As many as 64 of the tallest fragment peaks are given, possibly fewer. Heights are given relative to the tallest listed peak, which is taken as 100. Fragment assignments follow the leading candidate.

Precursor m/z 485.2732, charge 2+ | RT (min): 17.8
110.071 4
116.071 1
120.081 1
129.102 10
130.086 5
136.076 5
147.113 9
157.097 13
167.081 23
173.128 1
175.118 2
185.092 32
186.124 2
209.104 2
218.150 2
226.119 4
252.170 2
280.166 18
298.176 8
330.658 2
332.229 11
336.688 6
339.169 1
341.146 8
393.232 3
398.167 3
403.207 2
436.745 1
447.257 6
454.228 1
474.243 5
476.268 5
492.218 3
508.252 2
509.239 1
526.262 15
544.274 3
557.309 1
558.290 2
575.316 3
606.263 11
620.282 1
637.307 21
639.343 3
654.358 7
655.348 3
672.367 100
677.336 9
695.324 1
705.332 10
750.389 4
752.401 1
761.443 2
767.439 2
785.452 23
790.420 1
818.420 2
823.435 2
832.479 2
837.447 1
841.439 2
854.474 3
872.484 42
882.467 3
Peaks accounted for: y1-H2O = 129.102, y1-NH3 = 130.086, y1 = 147.113, a2 = 157.097, b2-H2O = 167.081, b2 = 185.092, internal GK = 186.124, internal PQ = 226.119, b3-H2O = 280.166, b3 = 298.176, y3 = 332.229, y6²⁺ = 336.688, internal PQD = 341.146, y7²⁺ = 393.232, internal PQDG = 398.167, y8²⁺ = 436.745, y4 = 447.257, internal LPQD = 454.228, p-H2O²⁺ = 476.268, internal PQDGK = 526.262, y5-H2O = 557.309, y5-NH3 = 558.290, y5 = 575.316, y6-H2O = 654.358, y6 = 672.367, y7-H2O = 767.439, y7 = 785.452, b8 = 823.435, y8-H2O = 854.474, y8 = 872.484
Peptide: PSLPQDGKK, probability 0.99
Mods: none
Monoisotopic mass: 968.5291 Da
Explained intensity: 76%
Bonds covered: 7 of 8
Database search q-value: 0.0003
Taxon: Cellulophaga lytica
Neutral mass: 968.532 Da
Peptide ends: one end was not made by the enzyme

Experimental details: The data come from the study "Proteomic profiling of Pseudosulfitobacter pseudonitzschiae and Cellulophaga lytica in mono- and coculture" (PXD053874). The study covers Cellulophaga lytica and Pseudosulfitobacter pseudonitzschiae. The sample: material: cells from agar colonies; medium: RMAR agar (1.2% agar). Enzymatic digestion was performed using trypsin. Instrument: Orbitrap Exploris 480, HCD.